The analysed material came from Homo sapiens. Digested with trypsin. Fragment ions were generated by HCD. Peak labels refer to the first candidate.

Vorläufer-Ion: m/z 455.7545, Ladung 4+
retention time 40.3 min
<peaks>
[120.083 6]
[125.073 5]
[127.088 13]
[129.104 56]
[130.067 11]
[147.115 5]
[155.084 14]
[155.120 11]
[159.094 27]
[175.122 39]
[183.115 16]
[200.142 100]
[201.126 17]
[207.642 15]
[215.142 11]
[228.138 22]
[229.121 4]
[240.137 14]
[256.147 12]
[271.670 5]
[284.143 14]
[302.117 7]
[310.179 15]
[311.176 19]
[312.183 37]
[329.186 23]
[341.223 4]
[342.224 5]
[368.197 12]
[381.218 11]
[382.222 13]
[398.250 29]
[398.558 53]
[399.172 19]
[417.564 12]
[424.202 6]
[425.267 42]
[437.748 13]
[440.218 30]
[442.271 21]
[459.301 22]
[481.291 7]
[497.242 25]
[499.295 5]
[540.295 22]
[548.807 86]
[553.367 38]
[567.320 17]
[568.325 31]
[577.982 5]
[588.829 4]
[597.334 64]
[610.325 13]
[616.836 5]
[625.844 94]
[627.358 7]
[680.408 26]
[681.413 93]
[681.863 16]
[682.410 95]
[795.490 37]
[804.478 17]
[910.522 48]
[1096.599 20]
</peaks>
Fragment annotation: 127.088 = int. GP-CO, 155.084 = int. GP, 159.094 = W immonium, 175.122 = y1, 183.115 = b2-NH3, 200.142 = b2, 201.126 = int. DL-CO, 228.138 = y5 3+, 229.121 = int. DL, 256.147 = int. PW-CO, 284.143 = int. PW, 302.117 = int. WD, 311.176 = b3-H2O, 312.183 = y2, 329.186 = b3, 398.250 = y6 2+, 398.558 = y9 3+, 399.172 = int. PWD, 417.564 = y10 3+, 425.267 = y3, 442.271 = b4, 499.295 = int. KELQ, 540.295 = y8-NH3 2+, 548.807 = y8 2+, 553.367 = y4, 597.334 = y9 2+, 610.325 = b6-NH3, 616.836 = y10-H2O 2+, 625.844 = y10 2+, 627.358 = b6, 682.410 = y5, 795.490 = y6, 910.522 = y7, 1096.599 = y8
Best match: AKELQGPWDLEKLHR
Posterior probability: 99%
Theoretical neutral mass: 1818.9741 Da
Share of listed intensity explained: 68%
Protein match: Testis-specific protein 10-interacting protein (TSGA10IP, Q3SY00)
Protein positions: 312-326
Protein's organism: Homo sapiens
Precursor neutral mass: 1818.989 Da